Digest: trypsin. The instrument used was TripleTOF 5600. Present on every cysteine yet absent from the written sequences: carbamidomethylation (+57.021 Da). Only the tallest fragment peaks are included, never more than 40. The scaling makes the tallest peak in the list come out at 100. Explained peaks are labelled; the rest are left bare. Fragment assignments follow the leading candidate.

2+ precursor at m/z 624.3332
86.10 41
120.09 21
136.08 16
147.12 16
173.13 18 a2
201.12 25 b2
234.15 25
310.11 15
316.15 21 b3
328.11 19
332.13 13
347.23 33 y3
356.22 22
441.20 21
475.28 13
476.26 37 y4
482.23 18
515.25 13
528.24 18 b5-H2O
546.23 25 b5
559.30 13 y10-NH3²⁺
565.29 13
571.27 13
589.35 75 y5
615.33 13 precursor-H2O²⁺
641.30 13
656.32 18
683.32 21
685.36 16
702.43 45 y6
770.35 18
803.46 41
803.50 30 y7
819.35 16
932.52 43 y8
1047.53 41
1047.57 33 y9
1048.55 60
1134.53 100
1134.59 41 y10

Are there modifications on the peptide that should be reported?
The answer is no.

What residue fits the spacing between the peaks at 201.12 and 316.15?
The gap equals 115.03 and corresponds to aspartate (D), which has a residue mass of 115.03.

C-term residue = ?
Residue: lysine (K).

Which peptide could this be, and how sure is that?
LSDETLLEISK
Estimated confidence: 99%
Not ruled out: n/a